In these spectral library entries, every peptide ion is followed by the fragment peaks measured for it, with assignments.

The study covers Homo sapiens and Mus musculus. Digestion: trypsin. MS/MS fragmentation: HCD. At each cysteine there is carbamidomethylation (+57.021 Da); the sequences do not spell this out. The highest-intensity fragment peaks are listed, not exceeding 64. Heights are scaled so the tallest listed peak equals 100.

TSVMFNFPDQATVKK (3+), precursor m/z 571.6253
110.071	86	?
120.081	100	imm. F
127.087	12	?
129.102	92	y(1)-H2O
130.086	44	y(1)-NH3
136.076	26	?
143.082	8	?
143.118	8	?
145.097	74	?
147.113	69	y(1)
155.082	10	?
159.092	44	?
161.092	20	a(2)
171.077	10	b(2)-H2O
173.092	42	?
173.128	8	?
175.119	12	?
185.165	10	?
187.145	9	?
189.087	20	b(2)
201.124	9	?
215.139	25	?
223.155	57	?
234.124	9	?
243.134	11	?
251.150	41	?
262.120	19	?
270.109	8	?
270.146	10	b(3)-H2O
275.209	14	y(2)
297.119	9	?
333.193	12	?
393.160	8	int MFN
443.262	16	?
443.753	8	y(8)++
444.256	8	y(8)++ M+1
475.325	14	y(4)
562.300	7	?
573.333	11	?
594.288	15	?
612.302	16	int PDQATV
639.835	7	?
677.381	14	?
688.362	22	?
695.336	14	?
696.864	13	?
697.354	13	?
725.379	11	?
762.895	7	y(13)++
770.406	21	?
770.897	18	?
789.418	38	?
808.413	14	?
842.445	9	?
854.433	8	?
860.446	22	?
886.501	43	y(8)
890.465	41	?
971.476	13	?
972.466	9	?
989.490	16	?
1003.541	11	?
1033.558	13	?
1147.611	9	y(10)
How sure: near certain, 99%

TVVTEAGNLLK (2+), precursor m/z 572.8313
120.081	3	?
128.107	4	?
129.102	4	y(1)-H2O
130.086	1	y(1)-NH3
143.118	3	?
147.112	4	y(1)
155.118	2	?
171.149	2	?
173.128	100	a(2)
183.113	3	b(2)-H2O
201.123	62	b(2)
219.149	2	?
226.119	4	?
231.097	2	int TE
247.144	1	?
255.171	1	?
260.196	2	y(2)
285.156	2	int GNL
300.191	5	b(3)
312.155	2	?
356.192	2	int AGNL
373.282	2	y(3)
383.231	1	b(4)-H2O
423.240	1	y(8)++
452.254	1	?
463.771	1	y(9)-H2O++
474.267	1	?
479.261	1	?
485.233	2	?
487.326	1	y(4)
487.774	7	?
508.286	2	?
544.345	7	y(5)
555.239	1	?
568.267	1	?
569.253	2	?
586.283	3	?
615.381	16	y(6)
636.345	2	?
640.331	1	b(7)-H2O
667.331	1	?
668.324	1	?
682.348	1	?
685.352	3	?
699.365	1	?
726.417	2	y(7)-H2O
744.424	19	y(7)
749.431	6	?
751.373	2	?
780.428	1	?
781.414	1	?
798.430	1	?
827.467	2	y(8)-H2O
828.450	2	y(8)-NH3
845.472	46	y(8)
855.454	2	?
877.489	3	?
898.438	4	?
903.529	1	?
926.531	3	y(9)-H2O
927.517	2	y(9)-NH3
944.540	55	y(9)
974.540	5	?
How sure: near certain, 99%

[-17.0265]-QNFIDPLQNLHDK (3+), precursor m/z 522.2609
110.071	10	imm. H
120.081	100	imm. F
129.102	17	y(1)-H2O
130.086	5	y(1)-NH3
136.075	23	?
147.113	14	y(1)
159.091	15	?
173.129	6	?
175.119	5	?
181.061	7	?
183.113	5	?
183.149	19	int PL-CO
185.092	10	int DP-CO
185.166	4	?
187.145	13	?
197.129	8	?
201.124	11	int ID-CO
204.134	5	?
209.055	5	b(2)-NH3
211.145	6	int PL
213.087	11	int DP
215.138	14	?
221.128	9	?
226.082	9	b(2)
229.118	8	int ID
233.164	11	?
242.150	6	int LQ
262.139	9	y(2)
275.150	5	?
326.171	6	int IDP
328.129	15	?
345.155	9	a(3)
373.150	12	b(3)
399.199	10	y(3)
421.206	9	?
434.238	6	y(7)++
441.213	28	?
444.281	12	?
474.249	6	y(8)-NH3++
482.764	58	y(8)++
512.283	9	y(4)
531.270	4	y(9)-H2O++
531.765	6	y(9)-NH3++
540.276	22	y(9)++
559.308	4	?
577.294	5	?
626.325	17	y(5)
672.393	5	?
678.340	4	?
681.349	4	?
703.402	8	?
706.330	13	?
736.372	7	y(6)-H2O
737.359	14	y(6)-NH3
754.385	26	y(6)
755.377	5	?
796.385	9	?
818.416	5	?
841.415	4	?
867.468	21	y(7)
892.414	6	?
929.492	5	?
964.524	13	y(8)
1079.568	7	?
How sure: near certain, 99%

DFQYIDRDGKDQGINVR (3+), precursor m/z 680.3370
110.072	4	?
120.080	14	imm. F
129.102	12	?
136.076	5	imm. Y
147.113	5	?
175.087	5	?
175.119	8	y(1)
235.107	77	a(2)
245.092	3	b(2)-H2O
263.102	17	b(2)
276.135	4	int FQ
280.130	7	?
388.230	3	y(3)
391.161	16	b(3)
493.771	11	y(9)++
554.224	3	b(4)
558.344	13	?
558.768	6	?
572.279	3	?
586.970	10	?
587.298	22	?
592.973	13	y(15)+++
599.964	3	?
615.311	4	?
629.338	20	y(11)++
630.319	5	?
641.999	6	?
663.307	4	?
665.329	9	?
665.832	28	?
665.963	3	?
669.366	5	y(6)-NH3
670.826	4	?
674.332	5	precursor-H2O+++
674.663	8	precursor-NH3+++
677.305	3	b(11)++
685.368	3	?
686.396	22	y(6)
686.846	16	y(12)++
687.361	16	?
734.878	4	y(13)-NH3++
743.391	47	y(13)++
800.394	5	?
801.421	20	y(7)
815.918	6	y(14)-H2O++
816.412	11	y(14)-NH3++
824.922	100	y(14)++
825.121	4	?
848.428	8	?
871.434	3	?
871.923	4	?
879.950	6	y(15)-H2O++
880.441	36	y(15)-NH3++
881.427	8	?
888.953	46	y(15)++
959.448	3	?
963.456	6	?
964.447	3	?
967.477	3	?
986.542	6	y(9)
987.521	3	?
1053.467	10	b(8)
1091.522	4	?
1238.599	3	?
How sure: near certain, 99%